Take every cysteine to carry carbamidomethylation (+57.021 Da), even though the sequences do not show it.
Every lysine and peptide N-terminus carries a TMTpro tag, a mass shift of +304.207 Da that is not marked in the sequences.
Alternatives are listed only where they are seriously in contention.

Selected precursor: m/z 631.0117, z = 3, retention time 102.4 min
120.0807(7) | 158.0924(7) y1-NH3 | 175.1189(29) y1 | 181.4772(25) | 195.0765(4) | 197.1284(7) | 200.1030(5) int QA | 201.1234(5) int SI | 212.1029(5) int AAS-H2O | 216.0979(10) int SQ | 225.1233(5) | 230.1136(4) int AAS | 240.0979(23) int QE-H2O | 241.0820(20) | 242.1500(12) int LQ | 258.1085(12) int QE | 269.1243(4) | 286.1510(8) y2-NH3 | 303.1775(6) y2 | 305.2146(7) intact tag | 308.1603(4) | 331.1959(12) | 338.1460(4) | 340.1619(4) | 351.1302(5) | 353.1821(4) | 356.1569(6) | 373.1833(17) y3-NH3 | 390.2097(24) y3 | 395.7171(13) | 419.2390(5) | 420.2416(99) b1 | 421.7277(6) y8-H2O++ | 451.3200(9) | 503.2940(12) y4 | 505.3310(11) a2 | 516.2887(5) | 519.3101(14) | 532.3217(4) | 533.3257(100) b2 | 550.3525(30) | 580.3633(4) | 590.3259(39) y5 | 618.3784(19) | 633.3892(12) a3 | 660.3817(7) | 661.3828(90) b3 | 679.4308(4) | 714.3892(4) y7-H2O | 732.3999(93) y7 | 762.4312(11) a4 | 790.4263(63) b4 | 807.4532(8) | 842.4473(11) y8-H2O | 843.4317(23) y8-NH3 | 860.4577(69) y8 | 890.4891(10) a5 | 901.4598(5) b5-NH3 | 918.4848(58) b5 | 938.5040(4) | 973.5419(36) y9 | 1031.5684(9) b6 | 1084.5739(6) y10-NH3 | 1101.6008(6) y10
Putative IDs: {"DLQEQLQAASISQR": 0.99}
Elemental formula: C73[13C]7H136N22[15N]2O28 | Theoretical neutral mass: 1890.0131 Da | Explained intensity: 80% | Protein's organism: Mus musculus | Order taken from the database: none

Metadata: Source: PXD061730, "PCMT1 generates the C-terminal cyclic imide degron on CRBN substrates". Species listed for the study: Homo sapiens and Mus musculus. Recorded for this sample: run type: fraction series; material: hippocampus; tmt channels: wild type and Crbn knockout mice (4 each); fraction: 4. For digestion, trypsin was used. Run on Orbitrap Eclipse, fragmented with HCD.